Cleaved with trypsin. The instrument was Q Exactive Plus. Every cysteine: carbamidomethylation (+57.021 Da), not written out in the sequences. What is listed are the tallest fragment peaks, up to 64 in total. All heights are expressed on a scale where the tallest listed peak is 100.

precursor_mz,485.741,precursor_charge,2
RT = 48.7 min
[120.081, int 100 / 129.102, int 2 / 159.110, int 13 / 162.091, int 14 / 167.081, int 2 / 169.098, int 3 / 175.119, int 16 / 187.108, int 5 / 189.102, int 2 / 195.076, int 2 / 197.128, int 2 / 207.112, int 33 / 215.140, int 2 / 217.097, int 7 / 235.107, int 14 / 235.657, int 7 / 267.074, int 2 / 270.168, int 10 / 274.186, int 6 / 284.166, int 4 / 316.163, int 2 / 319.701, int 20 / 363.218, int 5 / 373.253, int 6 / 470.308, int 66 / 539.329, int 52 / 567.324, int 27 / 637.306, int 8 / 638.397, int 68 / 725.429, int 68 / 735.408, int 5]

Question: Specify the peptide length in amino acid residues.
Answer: Residues: 8.

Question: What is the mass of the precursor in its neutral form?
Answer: A neutral mass of 969.467 Da follows from (m/z − 1.00728) × 2.

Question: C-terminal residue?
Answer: Arginine (R)

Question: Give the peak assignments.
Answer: 175.119 y1+ +R | 274.186 y2+ +V | 373.253 y3+ +V | 470.308 y4+ +P | 235.657 y4++ | 637.306 y5+ +S[+79.9663] | 235.107 b2+ +FS | 539.329 y5-H3PO4+ | 270.168 y5-H3PO4++ | 638.397 y6-H3PO4+ | 319.701 y6-H3PO4++ | 725.429 y7-H3PO4+ | 363.218 y7-H3PO4++ | 217.097 b2-H2O+ | 316.163 b3-H2O+ | 207.112 a2+ | 159.110 int(SV-CO) | 169.098 int(SV-H2O) | 187.108 int(SV) | 197.128 int(PV) | 267.074 int(VS[+79.9663]) | 120.081 imm F

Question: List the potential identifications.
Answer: FSVS[+79.9663]PVVR
Confidence in the match: confident

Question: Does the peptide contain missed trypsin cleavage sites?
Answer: No missed cleavages.

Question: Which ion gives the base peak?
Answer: Identity of m/z 120.081: imm F - the immonium ion of phenylalanine.

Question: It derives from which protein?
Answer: Elongation factor 2 (EEF2, P13639), residues 499 to 506.